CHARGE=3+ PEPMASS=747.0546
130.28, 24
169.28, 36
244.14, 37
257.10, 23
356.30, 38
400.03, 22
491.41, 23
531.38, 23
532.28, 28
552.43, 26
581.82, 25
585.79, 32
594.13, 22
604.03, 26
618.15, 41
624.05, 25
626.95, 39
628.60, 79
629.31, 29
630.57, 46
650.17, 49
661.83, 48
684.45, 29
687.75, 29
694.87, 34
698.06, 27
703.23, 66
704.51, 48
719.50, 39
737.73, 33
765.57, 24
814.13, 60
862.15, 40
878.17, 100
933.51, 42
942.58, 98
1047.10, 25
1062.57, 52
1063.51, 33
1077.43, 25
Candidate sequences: {"[Formyl]-DLVEGAPKPVKEGATKDEAEK": 0.30}
Explained peaks:
130.28, 24 <?>
169.28, 36 <?>
244.14, 37 <?>
257.10, 23 <b2>
356.30, 38 <b3>
400.03, 22 <?>
491.41, 23 <?>
531.38, 23 <?>
532.28, 28 <?>
552.43, 26 <?>
581.82, 25 <b11²⁺>
585.79, 32 <y17³⁺>
594.13, 22 <?>
604.03, 26 <?>
618.15, 41 <?>
624.05, 25 <?>
626.95, 39 <?>
628.60, 79 <?>
629.31, 29 <?>
630.57, 46 <?>
650.17, 49 <?>
661.83, 48 <y19³⁺>
684.45, 29 <?>
687.75, 29 <?>
694.87, 34 <?>
698.06, 27 <?>
703.23, 66 <?>
704.51, 48 <?>
719.50, 39 <y6>
737.73, 33 <?>
765.57, 24 <y14²⁺>
814.13, 60 <y15²⁺>
862.15, 40 <?>
878.17, 100 <y17²⁺>
933.51, 42 <?>
942.58, 98 <y18²⁺>
1047.10, 25 <b20²⁺>
1062.57, 52 <?>
1063.51, 33 <?>
1077.43, 25 <y10>

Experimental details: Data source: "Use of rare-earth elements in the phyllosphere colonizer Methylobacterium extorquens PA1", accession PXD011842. Sample species: Methylorubrum extorquens PA1. Sample details: strain: PA1; material: bacterial cells. The protease here was trypsin. Fragmentation was carried out by HCD, with Orbitrap Fusion as the instrument. MS2 resolution: low (0.5 m/z tolerance).